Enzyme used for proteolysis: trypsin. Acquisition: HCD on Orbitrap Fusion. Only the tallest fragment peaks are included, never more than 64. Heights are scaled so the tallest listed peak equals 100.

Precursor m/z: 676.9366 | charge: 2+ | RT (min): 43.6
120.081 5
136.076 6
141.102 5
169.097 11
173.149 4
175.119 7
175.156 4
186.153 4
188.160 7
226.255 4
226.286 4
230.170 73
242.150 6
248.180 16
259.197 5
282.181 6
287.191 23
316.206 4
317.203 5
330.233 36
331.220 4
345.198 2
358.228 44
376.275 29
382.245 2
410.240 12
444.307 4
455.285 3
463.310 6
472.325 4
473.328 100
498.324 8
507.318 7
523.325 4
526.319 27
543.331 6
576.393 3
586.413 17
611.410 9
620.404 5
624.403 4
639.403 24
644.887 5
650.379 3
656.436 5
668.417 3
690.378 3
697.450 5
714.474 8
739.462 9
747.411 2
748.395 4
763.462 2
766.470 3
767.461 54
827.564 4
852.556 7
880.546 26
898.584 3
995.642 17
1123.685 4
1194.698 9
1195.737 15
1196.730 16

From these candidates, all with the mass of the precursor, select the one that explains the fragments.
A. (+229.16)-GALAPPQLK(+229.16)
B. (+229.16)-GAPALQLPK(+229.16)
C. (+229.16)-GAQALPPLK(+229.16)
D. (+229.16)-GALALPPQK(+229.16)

(+229.16)-GAPALQLPK(+229.16), choice B.

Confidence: 99%
Assignments:
m/z 376.275: y1 +K(+229.16)
m/z 473.328: y2 +P
m/z 586.413: y3 +L
m/z 714.474: y4 +Q
m/z 898.584: y6 +AL
m/z 995.642: y7 +P
m/z 498.324: y7++
m/z 287.191: b1 +(+229.16)-G
m/z 358.228: b2 +A
m/z 455.285: b3 +P
m/z 526.319: b4 +A
m/z 639.403: b5 +L
m/z 767.461: b6 +Q
m/z 880.546: b7 +L
m/z 697.450: y4-NH3
m/z 259.197: a1
m/z 330.233: a2
m/z 611.410: a5
m/z 739.462: a6
m/z 852.556: a7
m/z 668.417: p-NH3++
m/z 141.102: internal-AP-CO
m/z 169.097: internal-AP
m/z 242.150: internal-LQ
m/z 282.181: internal-PAL
m/z 410.240: internal-PALQ
m/z 523.325: internal-PALQL
m/z 230.170: cleaved tag